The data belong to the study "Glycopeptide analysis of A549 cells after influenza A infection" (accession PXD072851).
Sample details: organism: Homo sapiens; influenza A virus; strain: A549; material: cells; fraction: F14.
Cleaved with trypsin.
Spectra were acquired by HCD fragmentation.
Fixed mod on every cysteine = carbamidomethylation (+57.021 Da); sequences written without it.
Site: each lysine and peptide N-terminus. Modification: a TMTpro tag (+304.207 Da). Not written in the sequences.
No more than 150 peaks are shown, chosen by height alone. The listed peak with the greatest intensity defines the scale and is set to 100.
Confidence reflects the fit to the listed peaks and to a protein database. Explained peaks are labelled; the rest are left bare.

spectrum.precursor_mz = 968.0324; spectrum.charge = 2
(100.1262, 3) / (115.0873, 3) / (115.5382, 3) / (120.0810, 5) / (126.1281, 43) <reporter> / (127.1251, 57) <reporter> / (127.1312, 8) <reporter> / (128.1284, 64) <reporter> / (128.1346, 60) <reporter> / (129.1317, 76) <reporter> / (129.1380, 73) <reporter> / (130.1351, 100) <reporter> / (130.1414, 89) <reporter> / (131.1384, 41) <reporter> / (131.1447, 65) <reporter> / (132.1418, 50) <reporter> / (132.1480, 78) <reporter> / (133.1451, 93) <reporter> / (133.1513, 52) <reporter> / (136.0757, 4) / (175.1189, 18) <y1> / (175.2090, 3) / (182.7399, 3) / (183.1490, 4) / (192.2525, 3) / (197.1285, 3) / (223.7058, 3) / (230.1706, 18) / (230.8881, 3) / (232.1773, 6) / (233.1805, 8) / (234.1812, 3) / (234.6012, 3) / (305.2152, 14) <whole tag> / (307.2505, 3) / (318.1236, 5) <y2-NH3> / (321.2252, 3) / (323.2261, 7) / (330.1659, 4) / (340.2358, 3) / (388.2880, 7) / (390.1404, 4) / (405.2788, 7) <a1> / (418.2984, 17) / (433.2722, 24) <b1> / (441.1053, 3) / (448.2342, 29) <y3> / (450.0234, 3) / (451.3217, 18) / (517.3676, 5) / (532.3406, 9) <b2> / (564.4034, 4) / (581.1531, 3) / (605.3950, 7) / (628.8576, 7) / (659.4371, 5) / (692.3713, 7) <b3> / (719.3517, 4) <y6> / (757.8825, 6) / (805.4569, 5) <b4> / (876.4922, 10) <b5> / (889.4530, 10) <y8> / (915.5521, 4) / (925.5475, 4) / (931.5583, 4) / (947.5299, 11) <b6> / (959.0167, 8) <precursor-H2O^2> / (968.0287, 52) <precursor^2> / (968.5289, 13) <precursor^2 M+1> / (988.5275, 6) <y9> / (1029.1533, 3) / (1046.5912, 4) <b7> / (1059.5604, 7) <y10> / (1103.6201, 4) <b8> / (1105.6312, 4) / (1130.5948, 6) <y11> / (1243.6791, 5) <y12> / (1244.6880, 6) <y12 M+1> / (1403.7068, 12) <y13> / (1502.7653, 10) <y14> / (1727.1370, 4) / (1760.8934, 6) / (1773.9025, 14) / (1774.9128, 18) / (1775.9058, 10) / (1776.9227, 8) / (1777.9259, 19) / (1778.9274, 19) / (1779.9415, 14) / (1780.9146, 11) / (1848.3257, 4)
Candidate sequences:
* QVCLAAVGLVGDLCR, probability 0.99
Chemical formula: C76[13C]7H144N22[15N]2O24S2 | Monoisotopic mass: 1934.0402 Da | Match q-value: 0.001 | Source protein: Importin subunit beta-1 (KPNB1, Q14974) | Location: 665-679